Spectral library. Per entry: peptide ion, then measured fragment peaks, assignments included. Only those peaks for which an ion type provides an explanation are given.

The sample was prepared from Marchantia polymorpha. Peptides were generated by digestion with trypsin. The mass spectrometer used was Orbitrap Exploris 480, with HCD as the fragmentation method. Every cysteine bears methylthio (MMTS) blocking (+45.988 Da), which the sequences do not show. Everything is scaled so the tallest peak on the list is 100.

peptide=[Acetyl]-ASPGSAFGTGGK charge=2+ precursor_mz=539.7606
120.081	6 (immonium F),
127.086	11 (internal-PG-28),
129.102	22 (y_1-18),
130.086	13 (y_1-17),
147.113	22 (y_1),
155.081	33 (internal-PG),
157.097	17 (internal-SP-28),
185.092	9 (internal-SP),
201.087	8 (b_2),
204.134	10 (y_2),
224.103	8 (internal-SPG-18),
242.113	17 (internal-SPG),
261.155	16 (y_3),
280.129	11 (b_3-18),
298.139	13 (b_3),
313.151	7 (internal-PGSA),
362.203	9 (y_4),
419.224	26 (y_5),
430.715	18 (y_10-18^2),
439.721	71 (y_10^2),
483.238	5 (y_11^2),
530.757	4 (precursor-18^2),
566.292	32 (y_6),
637.330	22 (y_7),
706.349	6 (y_8-18),
724.361	37 (y_8),
763.372	13 (y_9-18),
781.383	100 (y_9),
860.424	4 (y_10-18),
878.435	29 (y_10)
Posterior probability: 0.99

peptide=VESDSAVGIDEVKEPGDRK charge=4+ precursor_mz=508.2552
129.102	40 (y_1-18),
143.118	50 (internal-AV-28),
159.076	7 (internal-SA),
171.113	15 (internal-AV),
175.071	11 (internal-SD-28),
201.123	42 (a_2),
203.066	17 (internal-SD),
217.081	10 (internal-ES),
228.170	7 (internal-VK),
229.118	34 (b_2),
240.134	8 (internal-KE-18),
245.076	32 (internal-DE),
258.144	7 (internal-KE),
272.087	16 (internal-SDS-18),
286.139	18 (internal-GID),
286.661	11 (y_5^2),
290.098	11 (internal-SDS),
303.213	18 (y_2),
344.146	7 (internal-DEV),
361.135	9 (internal-SDSA),
415.182	16 (internal-GIDE),
415.229	10 (y_7^2),
464.763	12 (y_8^2),
486.255	9 (internal-EVKE),
500.196	8 (b_5-18),
518.208	7 (b_5),
520.279	11 (y_9-18^2),
529.285	10 (y_9^2),
561.251	6 (a_6),
571.235	14 (b_6-18),
572.314	100 (y_5),
586.798	53 (y_10^2),
589.245	19 (b_6),
643.341	10 (y_11^2),
662.845	6 (y_12-18^2),
663.344	7 (y_12-17^2),
671.851	92 (y_12^2),
683.346	9 (y_6-18),
701.357	51 (y_6),
721.385	30 (y_13^2),
756.904	7 (y_14^2),
800.422	11 (y_15^2),
829.451	49 (y_7),
928.519	16 (y_8),
1172.589	14 (y_10)
Posterior probability: 0.99

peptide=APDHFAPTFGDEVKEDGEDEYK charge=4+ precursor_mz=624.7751
120.081	100 (immonium F),
129.102	57 (y_1-18),
130.086	14 (y_1-17),
136.075	26 (immonium Y),
141.102	8 (a_2),
147.113	28 (y_1),
169.097	9 (b_2),
171.113	6 (internal-PT-28),
173.055	14 (internal-GD),
181.097	6 (internal-PT-18),
199.108	6 (internal-PT),
201.123	17 (internal-EV-28),
229.118	8 (internal-EV),
245.077	11 (internal-DE),
284.629	6 (b_5^2),
302.098	16 (internal-GDE),
310.176	23 (y_2),
350.146	7 (internal-PDH),
421.180	7 (b_4),
439.219	7 (y_3),
497.214	7 (internal-PDHF),
540.256	8 (a_5),
554.244	7 (y_4),
556.741	8 (y_9^2),
568.250	23 (b_5),
606.277	5 (y_10^2),
606.777	6 (y_10^2 M+1),
611.291	8 (a_6),
639.287	43 (b_6),
661.792	8 (y_11-18^2),
728.312	7 (y_12^2),
740.306	12 (y_6),
748.337	6 (b_14-17^2),
756.819	36 (y_13^2),
819.377	13 (b_8-18),
830.354	17 (y_14^2),
837.391	9 (b_8),
855.332	16 (y_7),
880.880	10 (y_15^2),
966.365	9 (y_8-18),
984.376	28 (y_8),
1112.472	21 (y_9)
Posterior probability: 0.99

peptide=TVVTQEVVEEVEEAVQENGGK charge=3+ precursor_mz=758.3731
129.102	13 (y_1-18),
147.112	7 (y_1),
173.128	100 (a_2),
183.112	9 (b_2-18),
201.123	93 (b_2),
204.134	8 (y_2),
228.134	7 (internal-VQ),
229.118	33 (internal-EV),
230.112	13 (internal-TQ),
231.097	8 (internal-EE-28),
241.081	23 (internal-EE-18),
258.108	14 (internal-QE),
259.092	42 (internal-EE),
261.155	24 (y_3),
300.191	16 (b_3),
330.129	7 (internal-EEA),
340.148	10 (internal-VEE-18),
357.176	12 (internal-QEV),
358.158	22 (internal-VEE),
359.155	18 (internal-TQE),
375.198	32 (y_4),
401.238	7 (b_4),
457.228	8 (internal-EVVE),
458.224	30 (internal-VTQE),
486.230	9 (y_5-18),
504.240	37 (y_5),
511.287	8 (b_5-18),
529.298	12 (b_5),
614.287	12 (y_6-18),
615.272	43 (y_6-17),
632.298	54 (y_6),
640.329	22 (b_6-18),
658.339	34 (b_6),
714.337	8 (y_7-17),
731.366	53 (y_7),
739.397	26 (b_7-18),
802.403	50 (y_8),
838.465	15 (b_8-18),
856.476	17 (b_8),
913.435	9 (y_9-18),
931.446	44 (y_9),
967.507	10 (b_9-18),
985.517	17 (b_9),
1042.477	11 (y_10-18),
1043.470	11 (y_10-17),
1060.488	46 (y_10),
1096.548	7 (b_10-18),
1114.561	20 (b_10),
1159.555	12 (y_11),
1288.596	7 (y_12),
1417.640	8 (y_13)
Posterior probability: 0.99

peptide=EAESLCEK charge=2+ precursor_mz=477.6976
129.102	34 (y_1-18),
130.086	26 (y_1-17),
147.113	61 (y_1),
173.092	55 (a_2),
173.128	12 (internal-SL-28),
183.076	64 (b_2-18),
189.087	4 (internal-ES-28),
199.071	20 (internal-ES-18),
201.087	20 (b_2),
201.123	17 (internal-SL),
217.082	11 (internal-ES),
235.093	4 (internal-LC-28),
251.051	8 (internal-CE-28),
258.145	37 (y_2-18),
263.088	6 (internal-LC),
269.622	4 (y_4^2),
276.155	29 (y_2),
279.047	15 (internal-CE),
288.118	4 (internal-AES),
312.119	13 (b_3-18),
312.154	13 (internal-ESL-18),
330.167	3 (internal-ESL),
350.120	8 (internal-SLC),
399.151	13 (b_4-18),
407.140	4 (y_3-18),
425.152	100 (y_3),
538.236	32 (y_4),
607.257	6 (y_5-18),
625.267	75 (y_5),
736.299	46 (y_6-18),
754.310	34 (y_6),
825.346	7 (y_7)
Posterior probability: 0.99

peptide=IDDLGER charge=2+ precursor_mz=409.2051
143.118	15 (internal-LG-28),
158.092	6 (y_1-17),
159.076	3 (internal-GE-28),
171.113	10 (internal-LG),
175.119	21 (y_1),
187.071	4 (internal-GE),
201.123	22 (a_2),
229.118	14 (b_2),
287.135	3 (y_2-17),
300.155	2 (internal-LGE),
304.160	2 (y_2),
344.154	8 (y_3-17),
361.182	20 (y_3),
457.239	3 (y_4-17),
474.266	61 (y_4),
572.266	5 (y_5-17),
589.293	59 (y_5),
686.309	4 (y_6-18),
704.320	100 (y_6)
Posterior probability: 0.99